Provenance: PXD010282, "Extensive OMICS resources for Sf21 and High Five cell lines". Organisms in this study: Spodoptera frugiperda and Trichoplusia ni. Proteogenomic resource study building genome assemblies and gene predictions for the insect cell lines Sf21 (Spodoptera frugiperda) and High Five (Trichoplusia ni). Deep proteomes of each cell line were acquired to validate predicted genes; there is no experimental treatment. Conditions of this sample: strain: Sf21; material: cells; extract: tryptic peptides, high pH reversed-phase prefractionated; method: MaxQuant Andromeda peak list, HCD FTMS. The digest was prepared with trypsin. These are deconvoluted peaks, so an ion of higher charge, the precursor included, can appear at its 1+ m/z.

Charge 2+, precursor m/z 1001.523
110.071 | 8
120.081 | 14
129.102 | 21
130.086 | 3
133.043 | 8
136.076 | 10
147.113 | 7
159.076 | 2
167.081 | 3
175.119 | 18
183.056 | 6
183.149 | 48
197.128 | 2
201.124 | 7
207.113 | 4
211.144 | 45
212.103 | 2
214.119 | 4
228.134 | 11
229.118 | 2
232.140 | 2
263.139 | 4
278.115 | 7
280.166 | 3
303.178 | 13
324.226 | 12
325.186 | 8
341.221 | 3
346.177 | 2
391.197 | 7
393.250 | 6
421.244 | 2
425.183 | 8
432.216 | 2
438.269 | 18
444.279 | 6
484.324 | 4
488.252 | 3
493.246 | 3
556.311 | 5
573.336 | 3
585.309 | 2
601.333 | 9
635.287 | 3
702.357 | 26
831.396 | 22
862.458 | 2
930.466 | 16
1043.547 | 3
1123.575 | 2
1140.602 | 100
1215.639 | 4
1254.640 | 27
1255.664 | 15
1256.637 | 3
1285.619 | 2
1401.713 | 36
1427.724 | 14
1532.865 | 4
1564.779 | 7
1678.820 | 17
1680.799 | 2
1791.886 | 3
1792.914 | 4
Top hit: PILNYFNPLVEGNVEQR
Estimated confidence: 99%
Other candidates: -
Modifications: none | Theoretical neutral mass: 2001.0320 Da | Explained intensity: 77% | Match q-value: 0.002 | Observed mass: 2001.031 Da | Order not fixed by the main ion series: P1-I2, G12-V14
Annotated peaks: {"y10": 1140.602, "a2": 183.149, "b2": 211.144, "y12": 1401.713, "y11": 1254.640, "y6": 702.357, "y7": 831.396, "b4": 438.269, "y1": 175.119, "y14": 1678.820, "y8": 930.466, "imm F": 120.081, "y2": 303.178, "b3": 324.226, "internal-LN": 228.134, "imm Y": 136.076, "b5": 601.333, "internal-NPL": 325.186, "internal-NYF": 425.183, "y13": 1564.779, "internal-VE-CO": 201.124, "internal-LNY": 391.197, "internal-NY": 278.115, "internal-NV": 214.119, "y9": 1043.547, "a5": 573.336, "y15": 1791.886, "internal-ILN": 341.221, "b4-NH3": 421.244, "internal-VE": 229.118, "b7": 862.458, "y3": 432.216, "y10-NH3": 1123.575, "internal-NP": 212.103}